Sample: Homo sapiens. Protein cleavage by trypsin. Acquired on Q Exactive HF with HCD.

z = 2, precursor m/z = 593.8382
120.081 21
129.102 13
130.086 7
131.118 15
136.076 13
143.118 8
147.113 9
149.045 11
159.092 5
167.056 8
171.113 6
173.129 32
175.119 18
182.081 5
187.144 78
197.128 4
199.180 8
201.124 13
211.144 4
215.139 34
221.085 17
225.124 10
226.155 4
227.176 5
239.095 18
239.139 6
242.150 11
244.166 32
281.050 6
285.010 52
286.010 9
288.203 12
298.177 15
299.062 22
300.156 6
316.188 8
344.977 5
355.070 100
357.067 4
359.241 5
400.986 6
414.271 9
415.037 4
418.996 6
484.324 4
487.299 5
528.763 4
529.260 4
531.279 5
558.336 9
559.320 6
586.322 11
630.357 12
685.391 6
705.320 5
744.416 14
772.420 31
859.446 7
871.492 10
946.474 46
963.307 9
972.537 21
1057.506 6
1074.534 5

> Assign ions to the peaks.
m/z 147.113: y1 +K
m/z 244.166: y2 +P
m/z 414.271: y4 +GL
m/z 586.322: y6 +GD
m/z 685.391: y7 +V
m/z 772.420: y8 +S
m/z 871.492: y9 +V
m/z 972.537: y10 +T
m/z 215.139: b2 +TL
m/z 316.188: b3 +T
m/z 129.102: y1-H2O
m/z 130.086: y1-NH3
m/z 226.155: y2-H2O
m/z 197.128: b2-H2O
m/z 298.177: b3-H2O
m/z 187.144: a2

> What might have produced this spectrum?
TLTVSVGDGLPK
Match probability: 0.99
Another precursor seems to contribute: IQSDWAQALR, charge 2, m/z 594.31; its peaks: y1 175.119, b2 242.150, y2 288.203, y3 359.241, y4 487.299, y5 558.336, y6 744.416, y7 859.446, y8 946.474, y9 1074.534